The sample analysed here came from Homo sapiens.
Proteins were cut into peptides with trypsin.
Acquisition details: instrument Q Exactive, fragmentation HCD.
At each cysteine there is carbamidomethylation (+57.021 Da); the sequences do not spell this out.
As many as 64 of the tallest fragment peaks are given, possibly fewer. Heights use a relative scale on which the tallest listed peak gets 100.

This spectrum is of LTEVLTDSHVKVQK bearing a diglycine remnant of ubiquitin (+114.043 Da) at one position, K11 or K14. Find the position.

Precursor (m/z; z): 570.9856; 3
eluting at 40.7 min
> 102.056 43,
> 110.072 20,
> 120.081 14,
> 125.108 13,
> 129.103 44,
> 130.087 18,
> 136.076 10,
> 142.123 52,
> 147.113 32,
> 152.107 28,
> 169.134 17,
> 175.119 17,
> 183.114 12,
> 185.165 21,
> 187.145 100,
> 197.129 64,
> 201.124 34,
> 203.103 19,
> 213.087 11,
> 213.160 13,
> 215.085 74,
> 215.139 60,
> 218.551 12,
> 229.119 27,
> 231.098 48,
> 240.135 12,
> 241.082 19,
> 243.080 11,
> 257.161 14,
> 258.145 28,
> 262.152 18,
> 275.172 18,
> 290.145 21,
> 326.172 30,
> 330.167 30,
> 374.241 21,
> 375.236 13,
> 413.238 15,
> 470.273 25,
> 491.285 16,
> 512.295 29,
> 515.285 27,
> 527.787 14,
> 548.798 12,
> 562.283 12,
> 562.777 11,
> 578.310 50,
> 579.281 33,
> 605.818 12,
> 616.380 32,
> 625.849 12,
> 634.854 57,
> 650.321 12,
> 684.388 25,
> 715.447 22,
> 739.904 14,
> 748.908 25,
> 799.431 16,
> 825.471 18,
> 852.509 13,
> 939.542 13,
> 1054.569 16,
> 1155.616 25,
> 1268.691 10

The modified residue is K11: LTEVLTDSHVK(gg)VQK. K11 fits y(1) at 147.113, y(2) at 275.172 and y(3) at 374.241; the alternative, K14, fails to.

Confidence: 99%
Ion assignments: 102.056 imm E, 110.072 imm H, 129.103 y(1)-H2O, 130.087 y(1)-NH3, 147.113 y(1), 185.165 internal VL-CO, 187.145 a(2), 197.129 b(2)-H2O, 201.124 internal EV-CO, 203.103 internal TE-CO, 213.087 internal TE-H2O, 213.160 internal VL, 215.139 b(2), 229.119 internal EV, 231.098 internal TE, 257.161 y(2)-H2O, 258.145 y(2)-NH3, 275.172 y(2), 326.172 b(3)-H2O, 330.167 internal TEV, 374.241 y(3), 470.273 y(7)^2+, 527.787 y(8)^2+, 578.310 y(9)^2+, 616.380 y(4), 625.849 y(10)-H2O^2+, 634.854 y(10)^2+, 684.388 y(11)^2+, 715.447 y(5), 739.904 y(12)-H2O^2+, 748.908 y(12)^2+, 799.431 y(13)^2+, 852.509 y(6), 939.542 y(7), 1054.569 y(8), 1155.616 y(9), 1268.691 y(10)